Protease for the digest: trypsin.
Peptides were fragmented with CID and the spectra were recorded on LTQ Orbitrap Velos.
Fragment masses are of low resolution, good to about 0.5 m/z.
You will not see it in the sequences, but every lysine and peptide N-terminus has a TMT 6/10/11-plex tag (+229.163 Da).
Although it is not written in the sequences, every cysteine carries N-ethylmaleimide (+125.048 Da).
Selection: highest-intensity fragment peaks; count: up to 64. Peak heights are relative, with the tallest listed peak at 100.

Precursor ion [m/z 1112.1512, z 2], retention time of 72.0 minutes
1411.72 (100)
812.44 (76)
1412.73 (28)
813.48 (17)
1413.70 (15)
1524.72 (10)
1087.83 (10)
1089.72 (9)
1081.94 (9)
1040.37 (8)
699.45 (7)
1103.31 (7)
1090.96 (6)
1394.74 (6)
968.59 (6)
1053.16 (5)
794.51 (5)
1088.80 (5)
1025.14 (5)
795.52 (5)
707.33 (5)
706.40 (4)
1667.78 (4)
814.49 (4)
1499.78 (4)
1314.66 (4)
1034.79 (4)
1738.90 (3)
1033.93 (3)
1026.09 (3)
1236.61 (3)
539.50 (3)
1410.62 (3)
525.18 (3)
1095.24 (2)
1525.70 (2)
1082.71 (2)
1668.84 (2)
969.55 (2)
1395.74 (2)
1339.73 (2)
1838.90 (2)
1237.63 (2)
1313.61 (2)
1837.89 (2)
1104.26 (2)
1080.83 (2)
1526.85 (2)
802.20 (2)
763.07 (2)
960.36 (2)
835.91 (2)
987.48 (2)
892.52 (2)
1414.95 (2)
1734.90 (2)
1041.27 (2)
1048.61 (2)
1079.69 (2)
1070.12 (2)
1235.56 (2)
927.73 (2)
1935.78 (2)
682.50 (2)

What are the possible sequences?
RVAPAPAGVFTDIPISNIR (99%)

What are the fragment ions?
699.45 [y6] | 706.40 [b5-H2O] | 707.33 [b5-NH3] | 794.51 [y7-H2O] | 812.44 [y7] | 813.48 [y7 isotope] | 892.52 [b7] | 968.59 [b17²⁺] | 1025.14 [b18²⁺] | 1048.61 [b9] | 1103.31 [precursor-H2O²⁺] | 1313.61 [y12-H2O] | 1314.66 [y12-NH3] | 1394.74 [b12-NH3] | 1395.74 [b12-NH3 isotope] | 1411.72 [b12] | 1412.73 [b12 isotope] | 1499.78 [y14] | 1524.72 [b13] | 1525.70 [b13 isotope] | 1667.78 [y16] | 1668.84 [y16 isotope] | 1738.90 [y17] | 1837.89 [y18] | 1838.90 [y18 isotope]

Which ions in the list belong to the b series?
b7, b9, b12, b13, b17 and b18.

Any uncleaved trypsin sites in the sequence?
Cleavage did not occur after R1; the total is 1.